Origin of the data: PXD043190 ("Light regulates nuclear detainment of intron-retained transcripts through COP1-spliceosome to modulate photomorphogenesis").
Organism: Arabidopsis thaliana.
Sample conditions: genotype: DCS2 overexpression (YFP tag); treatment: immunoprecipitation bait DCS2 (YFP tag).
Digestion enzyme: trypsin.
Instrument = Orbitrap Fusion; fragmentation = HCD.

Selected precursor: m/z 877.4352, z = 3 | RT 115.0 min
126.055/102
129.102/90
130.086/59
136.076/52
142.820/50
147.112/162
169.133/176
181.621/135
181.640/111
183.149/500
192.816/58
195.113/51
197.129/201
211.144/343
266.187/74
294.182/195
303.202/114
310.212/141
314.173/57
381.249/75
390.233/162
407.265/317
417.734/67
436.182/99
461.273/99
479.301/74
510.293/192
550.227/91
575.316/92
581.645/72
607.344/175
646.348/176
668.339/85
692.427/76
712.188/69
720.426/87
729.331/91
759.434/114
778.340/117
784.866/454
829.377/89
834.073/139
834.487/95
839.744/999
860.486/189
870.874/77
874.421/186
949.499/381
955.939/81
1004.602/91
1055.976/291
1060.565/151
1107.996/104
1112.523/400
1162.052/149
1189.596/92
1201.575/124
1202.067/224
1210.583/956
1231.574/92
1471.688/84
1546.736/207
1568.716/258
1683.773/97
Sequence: IPPVLAELNDPMEEAETIANASGVK with a sodium ion in place of a proton (+21.982 Da); the site is not settled
Posterior probability: 0.90
Lower-ranked matches: nothing close
Interpreted peaks: 129.102: y(1)-H2O, 130.086: y(1)-NH3, 147.112: y(1), 169.133: internal-PV-CO, 183.149: a(2), 195.113: internal-PP, 197.129: internal-PV, 211.144: b(2), 294.182: internal-PPV, 303.202: y(3), 310.212: internal-PVL, 314.173: internal-LAE, 381.249: internal-PVLA, 390.233: y(4), 407.265: b(4), 461.273: y(5), 510.293: internal-PVLAE, 575.316: y(6), 607.344: internal-PPVLAE, 646.348: y(7), 720.426: b(7), 759.434: y(8), 784.866: y(15)^2+, 839.744: y(24)^3+, 860.486: y(9), 955.939: y(18)^2+, 1055.976: y(20)^2+, 1060.565: y(11), 1112.523: y(21)^2+, 1162.052: y(22)^2+, 1189.596: y(12), 1201.575: y(23)-H2O^2+, 1202.067: y(23)-NH3^2+, 1210.583: y(23)^2+, 1471.688: y(14), 1568.716: y(15), 1683.773: y(16)